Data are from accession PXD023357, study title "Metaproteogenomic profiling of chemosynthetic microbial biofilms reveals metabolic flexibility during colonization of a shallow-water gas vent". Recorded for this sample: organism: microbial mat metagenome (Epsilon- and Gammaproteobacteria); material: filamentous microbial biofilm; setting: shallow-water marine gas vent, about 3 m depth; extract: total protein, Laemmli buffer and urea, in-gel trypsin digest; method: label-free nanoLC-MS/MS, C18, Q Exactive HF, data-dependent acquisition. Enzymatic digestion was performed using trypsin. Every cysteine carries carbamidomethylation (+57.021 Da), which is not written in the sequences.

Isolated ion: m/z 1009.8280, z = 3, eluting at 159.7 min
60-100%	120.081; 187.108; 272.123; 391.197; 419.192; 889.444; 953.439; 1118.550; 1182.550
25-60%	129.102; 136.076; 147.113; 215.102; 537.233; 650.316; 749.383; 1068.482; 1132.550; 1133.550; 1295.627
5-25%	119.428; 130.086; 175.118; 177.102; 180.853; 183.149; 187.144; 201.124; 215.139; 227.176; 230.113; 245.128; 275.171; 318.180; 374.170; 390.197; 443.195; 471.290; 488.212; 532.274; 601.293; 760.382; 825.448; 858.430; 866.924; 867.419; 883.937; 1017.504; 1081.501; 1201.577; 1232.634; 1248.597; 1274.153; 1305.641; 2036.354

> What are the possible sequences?
DVGFIDDLKEPFENLLTQGM[Oxidation]VLM[Oxidation]DGAK
Confidence: confident, 99%

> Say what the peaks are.
120.081 (immonium F) | 129.102 (y(1)-H2O) | 130.086 (y(1)-NH3) | 147.113 (y(1)) | 187.108 (a(2)) | 187.144 (LT-CO internal) | 201.124 (y(2)-NH3) | 215.102 (b(2)) | 215.139 (LT internal) | 227.176 (LL internal) | 230.113 (TQ internal) | 245.128 (PF internal) | 272.123 (b(3)) | 275.171 (y(3)) | 318.180 (GFI internal) | 374.170 (EPF internal) | 390.197 (y(4)) | 391.197 (a(4)) | 419.192 (b(4)) | 488.212 (PFEN internal) | 532.274 (b(5)) | 537.233 (y(5)) | 601.293 (PFENL internal) | 650.316 (y(6)) | 749.383 (y(7)) | 866.924 (b(15)^2+) | 867.419 (b(15)^2+ M+1) | 889.444 (y(9)-CH4SO) | 953.439 (y(9)) | 1017.504 (y(10)-CH4SO) | 1081.501 (y(10)) | 1118.550 (y(11)-CH4SO) | 1132.550 (b(10)) | 1182.550 (y(11)) | 1248.597 (y(22)^2+) | 1295.627 (y(12))

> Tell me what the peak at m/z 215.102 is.
m/z: 215.102 | Ion: b(2) | Description: the first 2 residues (DV), charge 1+

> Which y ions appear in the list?
y1, y3, y4, y5, y6, y7, y9, y10, y11, y12 and y22.